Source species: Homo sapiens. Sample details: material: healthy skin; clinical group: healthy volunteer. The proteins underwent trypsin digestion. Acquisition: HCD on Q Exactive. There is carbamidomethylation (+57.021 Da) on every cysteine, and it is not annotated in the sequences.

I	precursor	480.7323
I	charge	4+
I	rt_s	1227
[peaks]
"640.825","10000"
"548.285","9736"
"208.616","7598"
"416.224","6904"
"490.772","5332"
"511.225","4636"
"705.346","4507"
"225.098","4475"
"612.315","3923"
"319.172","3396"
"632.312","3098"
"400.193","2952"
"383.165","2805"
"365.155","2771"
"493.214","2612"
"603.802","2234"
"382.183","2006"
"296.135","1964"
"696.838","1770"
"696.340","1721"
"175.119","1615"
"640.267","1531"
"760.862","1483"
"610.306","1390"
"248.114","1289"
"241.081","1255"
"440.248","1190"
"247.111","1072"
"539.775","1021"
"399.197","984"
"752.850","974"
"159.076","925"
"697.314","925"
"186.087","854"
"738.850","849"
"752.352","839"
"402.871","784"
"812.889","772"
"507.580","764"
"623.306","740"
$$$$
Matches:
1) HSASQEGQDTIRGHPGSR: 99%
Monoisotopic mass: 1918.8994 Da
Bonds covered: 13 of 17
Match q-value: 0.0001
Order not fixed by the main ion series: H1-S2, I11-R12, G13-H14, G16-S17
Peaks accounted for: y1 (175.119), y3 (319.172), y4 (416.224), y4++ (208.616), y6 (610.306), y8++ (440.248), y9++ (490.772), y10++ (548.285), y11++ (612.315), y12++ (640.825), y13++ (705.346), y15++ (812.889), b2 (225.098), b3 (296.135), b4 (383.165), b5 (511.225), b6 (640.267), b14++ (752.850), y4-NH3 (399.197), y10-NH3++ (539.775), y11-NH3++ (603.802), y12-NH3++ (632.312), y13-H2O++ (696.340), y13-NH3++ (696.838), y14-NH3++ (760.862), b4-H2O (365.155), b5-H2O (493.214), b5-H2O++ (247.111), int(SA) (159.076), int(GQ) (186.087)